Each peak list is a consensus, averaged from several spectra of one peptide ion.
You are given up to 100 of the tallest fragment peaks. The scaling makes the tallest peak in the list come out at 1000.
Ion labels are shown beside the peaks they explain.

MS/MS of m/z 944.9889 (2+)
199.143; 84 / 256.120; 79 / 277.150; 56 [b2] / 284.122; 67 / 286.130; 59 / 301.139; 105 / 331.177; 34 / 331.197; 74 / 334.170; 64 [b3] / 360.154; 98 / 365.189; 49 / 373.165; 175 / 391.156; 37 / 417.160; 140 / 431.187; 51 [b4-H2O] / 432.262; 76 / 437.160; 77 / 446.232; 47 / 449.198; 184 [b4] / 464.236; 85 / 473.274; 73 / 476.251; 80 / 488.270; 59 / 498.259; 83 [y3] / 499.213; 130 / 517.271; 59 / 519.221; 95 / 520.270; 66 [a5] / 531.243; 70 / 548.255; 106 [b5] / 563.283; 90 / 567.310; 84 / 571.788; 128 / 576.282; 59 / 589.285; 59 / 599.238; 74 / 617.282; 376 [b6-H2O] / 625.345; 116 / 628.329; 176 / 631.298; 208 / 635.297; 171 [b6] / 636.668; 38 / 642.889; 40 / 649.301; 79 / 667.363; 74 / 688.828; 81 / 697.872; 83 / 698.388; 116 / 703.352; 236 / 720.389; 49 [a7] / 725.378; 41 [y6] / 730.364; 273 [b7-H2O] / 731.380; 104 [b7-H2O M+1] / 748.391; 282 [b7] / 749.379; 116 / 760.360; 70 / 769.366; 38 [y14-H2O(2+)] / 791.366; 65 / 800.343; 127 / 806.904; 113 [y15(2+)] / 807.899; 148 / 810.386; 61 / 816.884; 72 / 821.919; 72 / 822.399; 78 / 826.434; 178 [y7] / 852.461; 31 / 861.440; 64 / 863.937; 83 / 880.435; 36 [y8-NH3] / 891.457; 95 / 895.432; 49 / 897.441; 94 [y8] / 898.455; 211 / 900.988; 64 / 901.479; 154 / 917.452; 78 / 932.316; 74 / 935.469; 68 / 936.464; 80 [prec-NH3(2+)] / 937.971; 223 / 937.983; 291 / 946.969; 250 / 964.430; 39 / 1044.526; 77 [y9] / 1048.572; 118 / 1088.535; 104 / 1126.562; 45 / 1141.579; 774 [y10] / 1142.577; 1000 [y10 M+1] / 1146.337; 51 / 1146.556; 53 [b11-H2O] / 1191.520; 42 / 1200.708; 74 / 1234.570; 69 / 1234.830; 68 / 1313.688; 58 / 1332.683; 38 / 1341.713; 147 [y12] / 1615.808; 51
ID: YLGDVSIPFATGAVWHR (0.99)
Modified residues: none
Matched intensity: 39%
Bond coverage: 11 of 16

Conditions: The material is from Zea mays. Fragmentation was carried out by CID.